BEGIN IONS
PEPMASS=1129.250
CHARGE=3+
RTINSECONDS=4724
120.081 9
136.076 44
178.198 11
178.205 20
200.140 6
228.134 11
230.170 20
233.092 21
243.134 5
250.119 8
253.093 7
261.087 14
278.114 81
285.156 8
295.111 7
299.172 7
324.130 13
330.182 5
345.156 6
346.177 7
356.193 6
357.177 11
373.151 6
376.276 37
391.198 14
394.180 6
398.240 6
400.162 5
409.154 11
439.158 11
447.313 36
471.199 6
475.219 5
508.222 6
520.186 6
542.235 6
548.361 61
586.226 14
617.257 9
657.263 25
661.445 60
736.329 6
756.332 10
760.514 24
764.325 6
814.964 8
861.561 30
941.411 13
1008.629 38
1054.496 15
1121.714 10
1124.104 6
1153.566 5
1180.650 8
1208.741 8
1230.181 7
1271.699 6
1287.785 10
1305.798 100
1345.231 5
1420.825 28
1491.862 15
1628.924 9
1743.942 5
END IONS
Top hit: YNLENFM(ox)VINAVAFDHADPSIFTVLTAK(tmt), probability 0.99
Modified residues: oxidation on M7 and a TMT 6/10/11-plex tag on K28
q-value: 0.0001
Protein's organism: Mus musculus
Observed mass: 3384.728 Da
Fragment ions: 1305.798 is y10; 278.114 is b2; 548.361 is y3; 661.445 is y4; 136.076 is immonium Y; 1008.629 is y7; 376.276 is y1; 447.313 is y2; 861.561 is y6; 1420.825 is y11; 760.514 is y5; 230.170 is cleaved tag; 1491.862 is y12; 391.198 is b3; 261.087 is b2-17; 324.130 is int DHA; 228.134 is int NL; 409.154 is int NFM(ox); 439.158 is int DHAD; 357.177 is int NLE; 1121.714 is y8; 1287.785 is y10-18; 120.081 is immonium F; 617.257 is b5-17; 1628.924 is y13; 285.156 is int NAV; 814.964 is y13^2+; 250.119 is a2; 1208.741 is y9; 299.172 is int INA; 253.093 is int DH; 295.111 is int FM(ox); 356.193 is int NAVA; 200.140 is int NL-28; 764.325 is b6-17; 394.180 is int FM(ox)V; 508.222 is int NFM(ox)V; 398.240 is int VINA; 471.199 is int AFDH; 1743.942 is y14; 400.162 is int FDH; 243.134 is int LE

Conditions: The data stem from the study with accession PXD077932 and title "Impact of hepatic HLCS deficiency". The sample was taken from Mus musculus. Conditions of this sample: run type: fraction series; material: liver; genotype: Hlcs floxed; time: 24 h fasted; tmt mix: eGFP-injected control and iCre-injected Hlcs liver knockout; fraction: 9. The sample was digested using trypsin. Run on Orbitrap Fusion Lumos, fragmented with HCD.